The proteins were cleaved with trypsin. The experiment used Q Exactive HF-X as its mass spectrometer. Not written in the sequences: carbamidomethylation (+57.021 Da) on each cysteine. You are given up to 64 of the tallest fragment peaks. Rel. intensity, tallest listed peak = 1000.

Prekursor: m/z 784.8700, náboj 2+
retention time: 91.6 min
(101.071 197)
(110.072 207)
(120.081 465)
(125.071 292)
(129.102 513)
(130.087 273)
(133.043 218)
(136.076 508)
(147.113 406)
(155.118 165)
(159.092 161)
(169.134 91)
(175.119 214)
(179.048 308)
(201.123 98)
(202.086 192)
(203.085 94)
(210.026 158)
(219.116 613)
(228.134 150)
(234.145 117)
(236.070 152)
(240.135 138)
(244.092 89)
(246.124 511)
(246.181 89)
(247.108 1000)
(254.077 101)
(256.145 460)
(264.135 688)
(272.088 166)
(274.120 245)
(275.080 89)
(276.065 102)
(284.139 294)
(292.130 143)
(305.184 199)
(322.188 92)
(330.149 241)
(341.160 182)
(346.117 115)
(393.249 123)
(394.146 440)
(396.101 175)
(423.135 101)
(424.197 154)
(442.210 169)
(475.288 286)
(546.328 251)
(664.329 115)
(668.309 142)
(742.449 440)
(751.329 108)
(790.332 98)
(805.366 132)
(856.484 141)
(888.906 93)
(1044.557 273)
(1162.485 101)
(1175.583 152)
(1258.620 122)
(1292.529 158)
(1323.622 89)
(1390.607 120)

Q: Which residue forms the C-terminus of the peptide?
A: Lysine (K)

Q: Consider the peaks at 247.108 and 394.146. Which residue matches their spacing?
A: The residue mass of methionine (M) with oxidation is 147.035, which matches the gap of 147.038.

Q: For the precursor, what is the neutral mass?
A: Evaluating 2 × (m/z − 1.00728) gives 1567.725 Da.

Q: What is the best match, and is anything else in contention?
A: M[+15.9949]VM[+15.9949]MGMNPVAGLASK (prob. 99%)

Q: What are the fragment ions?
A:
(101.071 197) n/a
(110.072 207) n/a
(120.081 465) n/a
(125.071 292) n/a
(129.102 513) y1-H2O
(130.087 273) y1-NH3
(133.043 218) n/a
(136.076 508) n/a
(147.113 406) y1
(155.118 165) n/a
(159.092 161) n/a
(169.134 91) n/a
(175.119 214) n/a
(179.048 308) n/a
(201.123 98) n/a
(202.086 192) n/a
(203.085 94) n/a
(210.026 158) n/a
(219.116 613) a2
(228.134 150) int. VAG
(234.145 117) y2
(236.070 152) n/a
(240.135 138) n/a
(244.092 89) n/a
(246.124 511) n/a
(246.181 89) n/a
(247.108 1000) b2
(254.077 101) n/a
(256.145 460) n/a
(264.135 688) n/a
(272.088 166) n/a
(274.120 245) n/a
(275.080 89) n/a
(276.065 102) n/a
(284.139 294) n/a
(292.130 143) n/a
(305.184 199) y3
(322.188 92) n/a
(330.149 241) b3-CH4SO
(341.160 182) n/a
(346.117 115) n/a
(393.249 123) n/a
(394.146 440) b3
(396.101 175) n/a
(423.135 101) n/a
(424.197 154) n/a
(442.210 169) int. MNPV
(475.288 286) y5
(546.328 251) y6
(664.329 115) n/a
(668.309 142) n/a
(742.449 440) y8
(751.329 108) n/a
(790.332 98) n/a
(805.366 132) n/a
(856.484 141) y9
(888.906 93) n/a
(1044.557 273) y11
(1162.485 101) n/a
(1175.583 152) y12
(1258.620 122) n/a
(1292.529 158) n/a
(1323.622 89) n/a
(1390.607 120) n/a
Likely interfering peptide: QYPWGTVQVENENHCDFVK (3+), giving y2 at 246.181; b2 at 292.130; y3 at 393.249; y5 at 668.309; y6 at 805.366; y11 at 1390.607